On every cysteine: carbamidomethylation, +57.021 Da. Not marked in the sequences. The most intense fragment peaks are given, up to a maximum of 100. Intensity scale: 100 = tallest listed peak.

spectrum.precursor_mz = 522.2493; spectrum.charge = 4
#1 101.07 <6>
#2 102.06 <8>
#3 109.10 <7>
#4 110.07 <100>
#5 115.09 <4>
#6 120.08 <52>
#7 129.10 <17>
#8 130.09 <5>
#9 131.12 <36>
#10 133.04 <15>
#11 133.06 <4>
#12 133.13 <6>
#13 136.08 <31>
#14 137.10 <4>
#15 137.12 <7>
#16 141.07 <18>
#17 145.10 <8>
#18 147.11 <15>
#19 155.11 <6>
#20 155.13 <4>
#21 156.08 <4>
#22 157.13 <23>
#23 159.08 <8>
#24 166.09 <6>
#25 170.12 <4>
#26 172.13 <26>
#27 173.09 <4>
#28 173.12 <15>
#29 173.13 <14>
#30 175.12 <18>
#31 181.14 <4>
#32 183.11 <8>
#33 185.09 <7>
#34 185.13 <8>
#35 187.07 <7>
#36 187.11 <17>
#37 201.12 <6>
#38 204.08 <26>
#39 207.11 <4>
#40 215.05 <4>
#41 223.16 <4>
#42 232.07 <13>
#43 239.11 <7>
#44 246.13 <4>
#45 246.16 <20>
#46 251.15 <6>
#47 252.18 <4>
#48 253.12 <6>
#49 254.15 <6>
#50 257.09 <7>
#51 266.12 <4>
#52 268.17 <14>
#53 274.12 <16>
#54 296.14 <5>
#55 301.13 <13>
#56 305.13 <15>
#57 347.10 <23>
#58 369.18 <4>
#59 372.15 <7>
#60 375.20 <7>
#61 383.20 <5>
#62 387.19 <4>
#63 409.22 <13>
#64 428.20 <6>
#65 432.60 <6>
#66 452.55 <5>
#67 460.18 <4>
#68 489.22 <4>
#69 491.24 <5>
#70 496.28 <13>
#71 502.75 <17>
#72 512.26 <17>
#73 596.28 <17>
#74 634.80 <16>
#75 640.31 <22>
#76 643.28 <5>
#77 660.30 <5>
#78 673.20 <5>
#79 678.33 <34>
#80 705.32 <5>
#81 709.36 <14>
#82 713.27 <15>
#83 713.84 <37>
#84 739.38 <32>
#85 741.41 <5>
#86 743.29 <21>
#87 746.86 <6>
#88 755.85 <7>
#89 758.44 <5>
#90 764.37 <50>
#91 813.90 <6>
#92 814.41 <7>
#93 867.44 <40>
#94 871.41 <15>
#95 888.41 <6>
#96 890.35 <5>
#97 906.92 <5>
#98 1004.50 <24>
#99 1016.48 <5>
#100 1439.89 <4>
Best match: LCADVTASTYHQVQHEAR
Est. probability: 99%
Modifications: only the fixed ones
Formula: C87H136N28O30S
Monoisotopic mass: 2084.9698 Da
Error: -0.8 ppm
Matched intensity: 57%
Cleavages seen: 15 of 17
Protein: Nucleolar protein 6 (NOL6, Q9H6R4)
Taxon: Homo sapiens
Measured neutral mass: 2084.968 Da
Assignments: {"imm(Q)": 101.07, "imm(E)": 102.06, "imm(H)": 110.07, "imm(C(cam))": 133.04, "imm(Y)": 136.08, "int(AS-H2O)": 141.07, "int(TA-CO)": 145.10, "int(AS)": 159.08, "int(TA)": 173.09, "int(VT-CO)": 173.13, "y1": 175.12, "int(VT-H2O)": 183.11, "int(AD)": 187.07, "int(VT)": 201.12, "int(CA-CO)": 204.08, "int(CA)": 232.07, "a2": 246.13, "y2": 246.16, "int(HQ)": 266.12, "b2": 274.12, "int(YH)": 301.13, "int(CAD)": 347.10, "y3": 375.20, "int(ADVT)": 387.19, "y11+++": 452.55, "b4": 460.18, "y8++": 502.75, "y4": 512.26, "y10++": 634.80, "y5": 640.31, "b6": 660.30, "y11++": 678.33, "y12-NH3++": 705.32, "y12++": 713.84, "y6": 739.38, "y13-NH3++": 755.85, "y13++": 764.37, "y14++": 813.90, "y14++ isotope": 814.41, "y7": 867.44, "y15++": 871.41, "y16++": 906.92, "y8": 1004.50}

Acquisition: Organism(s): Homo sapiens. The spectra were recorded with HCD fragmentation.